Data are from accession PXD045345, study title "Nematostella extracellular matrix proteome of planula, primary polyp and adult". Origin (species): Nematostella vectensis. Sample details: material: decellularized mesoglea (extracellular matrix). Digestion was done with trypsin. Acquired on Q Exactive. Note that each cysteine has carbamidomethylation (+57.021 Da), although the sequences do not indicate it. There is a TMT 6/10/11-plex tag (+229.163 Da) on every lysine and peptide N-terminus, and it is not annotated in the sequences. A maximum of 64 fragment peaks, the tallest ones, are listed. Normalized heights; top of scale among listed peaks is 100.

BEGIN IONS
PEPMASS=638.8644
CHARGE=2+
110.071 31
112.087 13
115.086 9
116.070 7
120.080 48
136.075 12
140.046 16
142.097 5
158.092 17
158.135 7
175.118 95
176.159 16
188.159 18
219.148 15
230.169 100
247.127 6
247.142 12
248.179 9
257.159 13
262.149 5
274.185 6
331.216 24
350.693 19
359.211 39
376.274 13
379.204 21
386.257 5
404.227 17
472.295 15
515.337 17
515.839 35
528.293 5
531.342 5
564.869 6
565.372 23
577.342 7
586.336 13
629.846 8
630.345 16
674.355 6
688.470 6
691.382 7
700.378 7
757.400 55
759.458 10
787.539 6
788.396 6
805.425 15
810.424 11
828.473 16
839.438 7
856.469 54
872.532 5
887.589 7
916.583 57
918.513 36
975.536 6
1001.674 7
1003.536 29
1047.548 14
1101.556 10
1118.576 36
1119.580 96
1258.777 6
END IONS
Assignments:
175.118	y(1) +R
274.185	y(2) +V
577.342	y(5) +GVF
691.382	y(6) +N
805.425	y(7) +N
918.513	y(8) +I
359.211	b(1) +Q[+0.9840]
472.295	b(2) +I
586.336	b(3) +N
700.378	b(4) +N
757.400	b(5) +G
856.469	b(6) +V
1003.536	b(7) +F
158.092	y(1)-NH3
257.159	y(2)-NH3
404.227	y(3)-NH3
674.355	y(6)-NH3
788.396	y(7)-NH3
839.438	b(6)-NH3
331.216	a(1)
828.473	a(6)
975.536	a(7)
630.345	prec-NH3++
219.148	int. VF-CO
247.142	int. VF
112.087	immonium R-NH3
120.080	immonium F
230.169	cleaved tag
Shortlist:
1. Q[+0.9840]INNGVFVR (very high)
Formula: C54[13C]4H94N15[15N]O16; Mass error: +0.3 ppm; Bonds covered: 8 of 8; Protein match: Large ribosomal subunit protein uL30 (NEMVEDRAFT_v1g245394, A7SHY5); Location: 113-121; Neutral mass: 1275.714 Da